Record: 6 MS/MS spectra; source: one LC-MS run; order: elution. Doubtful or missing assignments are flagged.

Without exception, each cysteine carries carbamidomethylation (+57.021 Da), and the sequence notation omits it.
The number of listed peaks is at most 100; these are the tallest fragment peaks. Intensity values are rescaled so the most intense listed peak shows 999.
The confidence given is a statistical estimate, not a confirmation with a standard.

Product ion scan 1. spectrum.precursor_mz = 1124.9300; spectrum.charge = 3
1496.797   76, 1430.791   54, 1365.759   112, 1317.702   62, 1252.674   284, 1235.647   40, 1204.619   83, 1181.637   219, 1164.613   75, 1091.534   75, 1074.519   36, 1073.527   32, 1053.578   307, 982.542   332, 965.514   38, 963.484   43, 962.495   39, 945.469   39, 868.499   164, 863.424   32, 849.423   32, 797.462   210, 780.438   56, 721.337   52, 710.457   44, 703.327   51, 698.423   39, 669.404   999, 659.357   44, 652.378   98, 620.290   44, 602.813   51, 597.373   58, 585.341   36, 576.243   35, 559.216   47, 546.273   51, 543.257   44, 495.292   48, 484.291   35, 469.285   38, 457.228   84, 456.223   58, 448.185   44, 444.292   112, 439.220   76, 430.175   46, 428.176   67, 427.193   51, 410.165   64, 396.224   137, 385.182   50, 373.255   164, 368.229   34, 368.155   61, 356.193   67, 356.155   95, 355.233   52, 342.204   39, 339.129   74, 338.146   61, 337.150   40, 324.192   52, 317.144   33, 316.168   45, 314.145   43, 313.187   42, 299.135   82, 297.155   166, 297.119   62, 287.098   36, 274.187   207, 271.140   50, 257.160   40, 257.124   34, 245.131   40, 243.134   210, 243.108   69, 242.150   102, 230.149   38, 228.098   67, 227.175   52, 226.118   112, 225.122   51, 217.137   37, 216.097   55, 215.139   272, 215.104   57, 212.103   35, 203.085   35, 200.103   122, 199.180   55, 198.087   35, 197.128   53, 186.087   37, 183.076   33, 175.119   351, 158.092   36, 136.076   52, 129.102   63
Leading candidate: EIVDYTKNQILIQSGTAMLAQANAQPQAVVR at M+2, 80%; alternatively EIVDYTKNQILIQ(+0.98)SGTAMLAQANAQPQAVVR at M+1, 15%
Precursor neutral mass: 3371.768 Da (M+2 peak)
Peak annotations (best match): imm(Y) (136.076), y1-NH3 (158.092), y1 (175.119), internal-AN (186.087), internal-QS-H2O (198.087), internal-IL-CO (199.180), internal-AQ (200.103), internal-AM (203.085), internal-VD (215.104), a2 (215.139), internal-QS (216.097), internal-ML-CO (217.137), b2-H2O (225.122), internal-QP (226.118), internal-IL (227.175), internal-TK (230.149), internal-QI (242.150), internal-NQ (243.108), b2 (243.134), internal-ML (245.131), internal-ANA (257.124), y2-NH3 (257.160), internal-AQA (271.140), y2 (274.187), internal-AQP (297.155), internal-LAQ (313.187), internal-QAN (314.145), internal-AML (316.168), internal-SGTA (317.144), b3-H2O (324.192), b3 (342.204), internal-QIL (355.233), internal-NQI (356.193), y3 (373.255), internal-AQAN (385.182), internal-PQAV (396.224), b4-H2O (439.220), y4 (444.292), b4 (457.228), internal-KNQI (484.291), internal-PQAVV (495.292), b9 2+ (546.273), b10 2+ (602.813), b5 (620.290), y6-NH3 (652.378), b11 2+ (659.357), y6 (669.404), b6-H2O (703.327), b6 (721.337), y7-NH3 (780.438), y7 (797.462), y8 (868.499), b8-H2O (945.469), y19-NH3 2+ (962.495), b8 (963.484), y9-NH3 (965.514), y9 (982.542), y10 (1053.578), b9-H2O (1073.527), b9 (1091.534), y11-NH3 (1164.613), y11 (1181.637), b10 (1204.619), y12-NH3 (1235.647), y12 (1252.674), b11 (1317.702), y13 (1365.759), b12 (1430.791), y14 (1496.797)

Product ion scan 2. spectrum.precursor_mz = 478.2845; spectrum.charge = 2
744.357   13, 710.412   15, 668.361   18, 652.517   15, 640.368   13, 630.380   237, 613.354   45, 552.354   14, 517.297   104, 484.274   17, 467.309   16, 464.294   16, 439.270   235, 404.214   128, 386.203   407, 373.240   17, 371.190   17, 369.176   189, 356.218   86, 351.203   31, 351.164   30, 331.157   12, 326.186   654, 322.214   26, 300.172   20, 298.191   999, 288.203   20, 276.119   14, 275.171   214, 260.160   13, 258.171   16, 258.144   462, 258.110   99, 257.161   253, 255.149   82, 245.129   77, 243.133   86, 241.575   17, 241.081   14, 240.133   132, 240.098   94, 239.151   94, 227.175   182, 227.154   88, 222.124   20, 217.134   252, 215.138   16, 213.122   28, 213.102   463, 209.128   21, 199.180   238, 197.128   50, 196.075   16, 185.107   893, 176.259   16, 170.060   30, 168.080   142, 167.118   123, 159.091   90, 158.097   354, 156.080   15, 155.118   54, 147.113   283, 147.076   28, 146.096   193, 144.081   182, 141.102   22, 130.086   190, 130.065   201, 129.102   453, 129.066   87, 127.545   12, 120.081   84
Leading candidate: (+26.02)-LWLIEQK, 90%
Modifications: an acetaldehyde adduct on the N-terminus
Calculated monoisotopic mass: 954.5539 Da
Share of listed intensity explained: 57%
Precursor neutral mass: 954.554 Da
Peak annotations: y1-H2O (129.102), y1-NH3 (130.086), y1 (147.113), imm(W) (159.091), internal-LI-CO (199.180), internal-IE-CO (215.138), internal-LI (227.175), internal-EQ-H2O (240.098), internal-IE (243.133), y2-H2O (257.161), internal-EQ (258.110), y2-NH3 (258.144), y2 (275.171), a2 (298.191), internal-WL (300.172), b2 (326.186), internal-LIE (356.218), internal-IEQ (371.190), y3-H2O (386.203), y3 (404.214), b3 (439.270), internal-LIEQ (484.274), y4 (517.297), b4 (552.354), y5-NH3 (613.354), y5 (630.380)

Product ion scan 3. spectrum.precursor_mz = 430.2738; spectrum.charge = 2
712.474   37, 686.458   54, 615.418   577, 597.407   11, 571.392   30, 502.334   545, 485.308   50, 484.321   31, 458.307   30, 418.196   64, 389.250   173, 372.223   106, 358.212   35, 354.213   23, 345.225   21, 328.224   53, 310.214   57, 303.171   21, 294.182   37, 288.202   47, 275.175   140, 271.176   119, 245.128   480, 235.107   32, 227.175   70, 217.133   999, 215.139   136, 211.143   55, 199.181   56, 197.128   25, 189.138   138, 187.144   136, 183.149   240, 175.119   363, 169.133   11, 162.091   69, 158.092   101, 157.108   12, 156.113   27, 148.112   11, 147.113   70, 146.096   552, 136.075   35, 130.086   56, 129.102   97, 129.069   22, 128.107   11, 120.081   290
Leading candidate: (+26.02)-FAIITLR, 85%
Modifications: an acetaldehyde adduct on the N-terminus
Calculated monoisotopic mass: 858.5327 Da
Share of listed intensity explained: 80%
Precursor neutral mass: 858.533 Da
Peak annotations: imm(F) (120.081), a1 (146.096), y1-H2O (157.108), y1-NH3 (158.092), y1 (175.119), internal-IT-CO (187.144), internal-IT-H2O (197.128), internal-II-CO (199.181), internal-IT (215.139), a2 (217.133), internal-II (227.175), b2 (245.128), y2-NH3 (271.176), y2 (288.202), internal-IIT-H2O (310.214), internal-IIT (328.224), b3 (358.212), y3-NH3 (372.223), y3 (389.250), y4-H2O (484.321), y4-NH3 (485.308), y4 (502.334), y5-H2O (597.407), y5 (615.418), y6 (686.458)

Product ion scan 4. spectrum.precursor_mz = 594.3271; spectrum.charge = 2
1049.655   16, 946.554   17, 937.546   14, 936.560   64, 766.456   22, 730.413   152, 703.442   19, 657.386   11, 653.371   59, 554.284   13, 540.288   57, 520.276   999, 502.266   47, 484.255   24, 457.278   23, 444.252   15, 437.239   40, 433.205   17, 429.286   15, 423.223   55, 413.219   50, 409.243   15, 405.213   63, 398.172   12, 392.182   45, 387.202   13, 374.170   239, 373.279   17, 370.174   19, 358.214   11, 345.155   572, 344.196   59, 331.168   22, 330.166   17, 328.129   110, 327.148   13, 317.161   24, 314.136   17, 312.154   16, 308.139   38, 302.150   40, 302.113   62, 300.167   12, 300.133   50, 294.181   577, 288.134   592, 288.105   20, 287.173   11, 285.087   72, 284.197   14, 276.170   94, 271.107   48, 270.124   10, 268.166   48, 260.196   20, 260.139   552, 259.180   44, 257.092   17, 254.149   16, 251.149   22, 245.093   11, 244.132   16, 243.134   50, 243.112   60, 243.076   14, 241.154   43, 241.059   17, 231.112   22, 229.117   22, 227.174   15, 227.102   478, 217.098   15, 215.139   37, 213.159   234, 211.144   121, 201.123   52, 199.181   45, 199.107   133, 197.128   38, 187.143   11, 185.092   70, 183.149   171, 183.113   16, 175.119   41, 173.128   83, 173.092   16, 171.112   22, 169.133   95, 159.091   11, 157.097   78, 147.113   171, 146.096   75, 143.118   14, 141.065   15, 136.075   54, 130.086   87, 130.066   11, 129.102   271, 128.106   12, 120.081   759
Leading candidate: (+26.02)-NFGIPIPEFK, 80%
Precursor neutral mass: 1186.640 Da
Peak annotations: imm(F) (120.081), y1-H2O (129.102), y1-NH3 (130.086), b1 (141.065), internal-GI-CO (143.118), y1 (147.113), internal-GI (171.112), internal-IP-CO (183.149), internal-PE-CO (199.107), internal-IP (211.144), internal-PE (227.102), a2 (260.139), internal-GIP (268.166), b2-H2O (270.124), b2-NH3 (271.107), y2-H2O (276.170), b2 (288.134), y2 (294.181), a3 (317.161), b3-H2O (327.148), b3-NH3 (328.129), b3 (345.155), internal-PEF (374.170), y3-H2O (405.213), y3 (423.223), internal-PIPE (437.239), y4-H2O (502.266), y4 (520.276), y6 (730.413)

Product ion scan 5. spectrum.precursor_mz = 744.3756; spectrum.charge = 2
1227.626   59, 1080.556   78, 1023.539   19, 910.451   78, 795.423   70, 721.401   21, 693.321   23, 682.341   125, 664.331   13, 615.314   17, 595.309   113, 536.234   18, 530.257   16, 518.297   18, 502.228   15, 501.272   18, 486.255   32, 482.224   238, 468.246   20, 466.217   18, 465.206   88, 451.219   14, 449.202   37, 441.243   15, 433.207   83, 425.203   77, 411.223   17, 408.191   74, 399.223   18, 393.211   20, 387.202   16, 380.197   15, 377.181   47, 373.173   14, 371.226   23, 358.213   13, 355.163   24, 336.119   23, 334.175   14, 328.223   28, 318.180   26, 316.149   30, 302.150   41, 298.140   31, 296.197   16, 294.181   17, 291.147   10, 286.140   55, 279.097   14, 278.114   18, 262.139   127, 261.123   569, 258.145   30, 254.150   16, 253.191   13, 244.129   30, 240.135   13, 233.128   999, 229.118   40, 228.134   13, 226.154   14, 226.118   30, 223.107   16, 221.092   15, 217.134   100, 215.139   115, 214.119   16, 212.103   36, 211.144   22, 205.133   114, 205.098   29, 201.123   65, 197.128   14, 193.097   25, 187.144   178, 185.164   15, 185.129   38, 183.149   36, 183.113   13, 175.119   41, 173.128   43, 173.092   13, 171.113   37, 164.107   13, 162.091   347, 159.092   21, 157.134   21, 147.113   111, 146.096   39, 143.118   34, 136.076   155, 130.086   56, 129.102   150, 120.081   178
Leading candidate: (+26.02)-YAFGLDLSLGYDK, 85%
Modifications: an acetaldehyde adduct on the N-terminus
Calculated monoisotopic mass: 1486.7344 Da
Share of listed intensity explained: 74%
Precursor neutral mass: 1486.737 Da
Peak annotations: imm(F) (120.081), y1-H2O (129.102), y1-NH3 (130.086), imm(Y) (136.076), internal-GL-CO (143.118), y1 (147.113), a1 (162.091), internal-GL (171.113), internal-LS-CO (173.128), internal-LS-H2O (183.113), internal-GY-CO (193.097), internal-LS (201.123), internal-FG (205.098), internal-GY (221.092), internal-LD (229.118), a2 (233.128), internal-SLG-H2O (240.135), y2-H2O (244.129), internal-SLG (258.145), b2 (261.123), y2 (262.139), internal-YD (279.097), internal-GLD (286.140), internal-DLS-H2O (298.140), internal-DLS (316.149), internal-FGL (318.180), internal-LGY (334.175), internal-GYD (336.119), internal-LSLG (371.226), a3 (380.197), internal-GLDL (399.223), b3 (408.191), y3 (425.203), internal-FGLD (433.207), internal-LGYD (449.202), y4 (482.224), y5 (595.309), y6-H2O (664.331), y6 (682.341), b6 (693.321), y7 (795.423), y8 (910.451), y9 (1023.539), y10 (1080.556), y11 (1227.626)

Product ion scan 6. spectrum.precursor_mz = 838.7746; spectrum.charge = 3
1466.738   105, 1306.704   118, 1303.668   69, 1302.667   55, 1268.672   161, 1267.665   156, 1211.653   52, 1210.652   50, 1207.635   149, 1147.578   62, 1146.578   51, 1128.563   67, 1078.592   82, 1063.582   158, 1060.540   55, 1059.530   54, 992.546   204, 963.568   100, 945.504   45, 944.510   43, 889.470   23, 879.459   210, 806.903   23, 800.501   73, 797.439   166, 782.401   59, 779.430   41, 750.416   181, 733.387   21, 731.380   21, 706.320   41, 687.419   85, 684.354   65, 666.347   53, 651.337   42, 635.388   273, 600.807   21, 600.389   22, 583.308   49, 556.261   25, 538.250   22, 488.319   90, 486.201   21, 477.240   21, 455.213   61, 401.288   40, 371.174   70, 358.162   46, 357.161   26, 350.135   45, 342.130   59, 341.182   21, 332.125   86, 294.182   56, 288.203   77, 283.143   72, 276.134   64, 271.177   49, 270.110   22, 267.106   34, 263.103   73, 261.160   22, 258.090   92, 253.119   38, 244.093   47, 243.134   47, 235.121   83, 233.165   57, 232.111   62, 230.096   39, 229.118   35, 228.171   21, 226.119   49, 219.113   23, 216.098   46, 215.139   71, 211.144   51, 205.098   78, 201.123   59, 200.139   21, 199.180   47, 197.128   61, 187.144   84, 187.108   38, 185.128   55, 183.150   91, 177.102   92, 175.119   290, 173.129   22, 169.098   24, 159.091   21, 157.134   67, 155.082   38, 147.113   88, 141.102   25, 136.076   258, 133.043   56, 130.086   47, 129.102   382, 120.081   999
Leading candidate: KPDEITIFDSVGFALEDFSILR at M+2, 99%
Modifications: none
Calculated monoisotopic mass: 2511.2897 Da
Share of listed intensity explained: 63%
Precursor neutral mass: 2513.302 Da (M+2 peak)
Peak annotations: imm(F) (120.081), internal-AL-CO (157.134), internal-SV-H2O (169.098), internal-SI-CO (173.129), y1 (175.119), internal-GF-CO (177.102), internal-AL (185.128), internal-SV (187.108), internal-IT-CO (187.144), internal-IT-H2O (197.128), internal-SI (201.123), internal-GF (205.098), internal-IT (215.139), internal-FA (219.113), internal-IF-CO (233.165), internal-EI (243.134), internal-IF (261.160), internal-FD (263.103), y2-NH3 (271.177), internal-GFA (276.134), y2 (288.203), internal-FDS-H2O (332.125), b3 (341.182), internal-PDE (342.130), internal-FDS (350.135), internal-DEI (358.162), y3 (401.288), internal-PDEI (455.213), y4 (488.319), internal-PDEIT (556.261), b5 (583.308), y5 (635.388), b6-H2O (666.347), b6 (684.354), y6-NH3 (733.387), y6 (750.416), b7-H2O (779.430), b7 (797.439), y7 (879.459), b8 (944.510), y8 (992.546), b9 (1059.530), b9 iso1 (1060.540), y9 (1063.582), b10-H2O (1128.563), b10 (1146.578), b10 iso1 (1147.578), y10 (1210.652), y10 iso1 (1211.653), y11 (1267.665), y11 iso1 (1268.672), b12 (1302.667), b12 iso1 (1303.668)

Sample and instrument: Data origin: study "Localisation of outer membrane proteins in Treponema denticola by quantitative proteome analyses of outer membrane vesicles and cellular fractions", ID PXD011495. Sample: Treponema denticola ATCC 35405. The digest was prepared with trypsin. The peptides were measured on Q Exactive.